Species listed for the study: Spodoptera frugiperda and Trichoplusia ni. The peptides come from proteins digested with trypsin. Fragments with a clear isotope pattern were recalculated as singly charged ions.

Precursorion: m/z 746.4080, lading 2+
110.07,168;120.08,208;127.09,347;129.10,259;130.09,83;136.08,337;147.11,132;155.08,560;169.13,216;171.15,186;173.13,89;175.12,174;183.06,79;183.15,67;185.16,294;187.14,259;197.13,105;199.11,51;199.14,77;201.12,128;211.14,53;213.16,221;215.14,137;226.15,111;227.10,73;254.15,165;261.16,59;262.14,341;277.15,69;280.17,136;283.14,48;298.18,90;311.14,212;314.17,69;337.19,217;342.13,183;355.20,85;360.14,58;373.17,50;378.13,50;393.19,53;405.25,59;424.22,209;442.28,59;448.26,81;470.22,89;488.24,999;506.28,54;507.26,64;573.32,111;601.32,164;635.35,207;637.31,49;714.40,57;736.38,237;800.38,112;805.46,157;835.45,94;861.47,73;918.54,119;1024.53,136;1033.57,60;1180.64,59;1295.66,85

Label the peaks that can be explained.
147.11 → y1 +K
262.14 → y2 +D
488.24 → y4 +PE
601.32 → y5 +L
714.40 → y6 +L
861.47 → y7 +F
1024.53 → y8 +Y
155.08 → b2 +GP
254.15 → b3 +V
355.20 → b4 +T
129.10 → y1-18
130.09 → y1-17
373.17 → y3-18
470.22 → y4-18
337.19 → b4-18
127.09 → a2
226.15 → a3
169.13 → int PV-28
173.13 → int VT-28
183.15 → int LP-28
187.14 → int TI-28
197.13 → int PV
199.11 → int PE-28
201.12 → int VT
211.14 → int LP
215.14 → int TI
227.10 → int PE
261.16 → int FL
277.15 → int IY
280.17 → int PVT-18
283.14 → int YF-28
298.18 → int PVT
311.14 → int YF
342.13 → int PED
424.22 → int IYF
120.08 → F immonium
136.08 → Y immonium

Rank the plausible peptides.
#1 GPVTIYFLLPEDK	0.99